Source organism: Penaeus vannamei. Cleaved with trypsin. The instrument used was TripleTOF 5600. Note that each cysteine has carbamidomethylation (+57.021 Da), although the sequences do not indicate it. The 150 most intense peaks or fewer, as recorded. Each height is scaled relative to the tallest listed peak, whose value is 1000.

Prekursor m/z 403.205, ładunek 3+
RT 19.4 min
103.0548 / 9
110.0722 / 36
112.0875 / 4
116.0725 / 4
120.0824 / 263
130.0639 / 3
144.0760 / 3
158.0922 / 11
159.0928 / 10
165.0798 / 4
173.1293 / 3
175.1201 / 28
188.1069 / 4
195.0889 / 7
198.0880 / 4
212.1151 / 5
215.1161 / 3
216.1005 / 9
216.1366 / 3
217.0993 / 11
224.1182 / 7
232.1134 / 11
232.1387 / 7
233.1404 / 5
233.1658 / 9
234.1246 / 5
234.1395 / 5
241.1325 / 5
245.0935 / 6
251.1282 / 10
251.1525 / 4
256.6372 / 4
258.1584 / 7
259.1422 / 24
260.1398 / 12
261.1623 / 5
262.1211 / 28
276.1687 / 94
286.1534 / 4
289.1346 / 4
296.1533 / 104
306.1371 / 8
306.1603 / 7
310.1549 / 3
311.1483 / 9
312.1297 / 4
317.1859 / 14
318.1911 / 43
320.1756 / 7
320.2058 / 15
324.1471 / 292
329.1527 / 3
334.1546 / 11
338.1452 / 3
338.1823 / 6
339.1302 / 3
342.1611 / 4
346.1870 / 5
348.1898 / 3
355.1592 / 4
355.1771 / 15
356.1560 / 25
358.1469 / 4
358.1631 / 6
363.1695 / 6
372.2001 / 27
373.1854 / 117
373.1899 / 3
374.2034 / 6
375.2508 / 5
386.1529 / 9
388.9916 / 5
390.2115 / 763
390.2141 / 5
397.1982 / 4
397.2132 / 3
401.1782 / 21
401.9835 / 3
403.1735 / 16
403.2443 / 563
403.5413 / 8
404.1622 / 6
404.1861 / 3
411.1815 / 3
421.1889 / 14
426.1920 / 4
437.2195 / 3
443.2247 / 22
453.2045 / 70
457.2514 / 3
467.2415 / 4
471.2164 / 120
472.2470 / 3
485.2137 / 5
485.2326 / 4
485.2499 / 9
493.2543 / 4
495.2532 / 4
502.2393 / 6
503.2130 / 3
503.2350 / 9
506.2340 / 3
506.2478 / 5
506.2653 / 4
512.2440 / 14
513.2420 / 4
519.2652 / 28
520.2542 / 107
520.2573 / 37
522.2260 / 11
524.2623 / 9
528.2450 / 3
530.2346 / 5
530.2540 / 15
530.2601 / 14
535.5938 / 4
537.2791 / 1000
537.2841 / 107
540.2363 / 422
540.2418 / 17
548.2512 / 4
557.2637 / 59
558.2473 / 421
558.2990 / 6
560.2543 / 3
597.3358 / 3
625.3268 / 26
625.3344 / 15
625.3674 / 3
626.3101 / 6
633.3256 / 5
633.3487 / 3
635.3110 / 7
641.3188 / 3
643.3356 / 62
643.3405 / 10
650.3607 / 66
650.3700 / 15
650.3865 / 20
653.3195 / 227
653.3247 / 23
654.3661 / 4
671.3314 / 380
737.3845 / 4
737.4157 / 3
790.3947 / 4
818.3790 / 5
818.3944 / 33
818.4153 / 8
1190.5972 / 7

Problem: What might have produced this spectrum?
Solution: HWFSLFNTR
Est. probability: 0.99

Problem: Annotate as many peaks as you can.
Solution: immonium H 110.0722, immonium R-NH3 112.0875, immonium F 120.0824, y1-NH3+ 158.0922, immonium W 159.0928, y1+ 175.1201, internal NT-H2O 198.0880, internal NT 216.1005, internal LF-CO 233.1658, internal FN-CO 234.1246, y2-H2O+ 258.1584, y2-NH3+ 259.1422, y4-H2O++ 260.1398, internal LF 261.1623, internal FN 262.1211, y2+ 276.1687, a2+ 296.1533, b2-H2O+ 306.1371, internal WF-CO 306.1603, b2+ 324.1471, internal WF 334.1546, internal FNT 363.1695, y3-H2O+ 372.2001, y3-NH3+ 373.1854, y3+ 390.2115, precursor-H2O+++ 397.1982, internal WFS 421.1889, a3+ 443.2247, b3-H2O+ 453.2045, b3+ 471.2164, y4-H2O+ 519.2652, y4-NH3+ 520.2542, a4+ 530.2540, y4+ 537.2791, b4-H2O+ 540.2363, b4+ 558.2473, a5+ 643.3356, y5+ 650.3607, b5-H2O+ 653.3195, b5+ 671.3314, b6+ 818.3944

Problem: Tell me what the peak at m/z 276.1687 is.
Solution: m/z 276.1687 is identified as y2+, representing the last 2 residues (TR), charge 1+.